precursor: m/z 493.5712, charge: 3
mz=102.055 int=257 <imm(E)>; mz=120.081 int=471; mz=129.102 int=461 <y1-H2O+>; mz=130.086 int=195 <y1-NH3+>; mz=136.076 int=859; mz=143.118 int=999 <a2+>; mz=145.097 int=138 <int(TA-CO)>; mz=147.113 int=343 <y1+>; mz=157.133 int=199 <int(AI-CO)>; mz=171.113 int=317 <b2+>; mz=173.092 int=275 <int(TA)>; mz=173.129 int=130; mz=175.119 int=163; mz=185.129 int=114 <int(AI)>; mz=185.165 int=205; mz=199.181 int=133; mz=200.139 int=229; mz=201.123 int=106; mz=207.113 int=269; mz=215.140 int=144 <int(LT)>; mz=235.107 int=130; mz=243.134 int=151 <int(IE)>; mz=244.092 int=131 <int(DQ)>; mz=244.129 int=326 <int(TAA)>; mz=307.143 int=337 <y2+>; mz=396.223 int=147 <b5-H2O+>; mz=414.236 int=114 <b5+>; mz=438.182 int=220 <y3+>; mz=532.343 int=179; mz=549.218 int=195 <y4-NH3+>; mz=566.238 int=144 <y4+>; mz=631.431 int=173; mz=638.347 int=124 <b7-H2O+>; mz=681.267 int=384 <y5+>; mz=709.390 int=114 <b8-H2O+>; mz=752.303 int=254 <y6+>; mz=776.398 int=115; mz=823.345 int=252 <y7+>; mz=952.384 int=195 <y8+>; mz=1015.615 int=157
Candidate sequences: {"GLTAAIEAADQMC(cam)K": "99%"}
Theoretical neutral mass: 1477.6905 Da; Error: +0.9 ppm; Share of listed intensity explained: 66%; Bonds covered: 10 of 13; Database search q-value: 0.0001; Precursor neutral mass: 1477.692 Da

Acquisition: The digest was prepared with trypsin.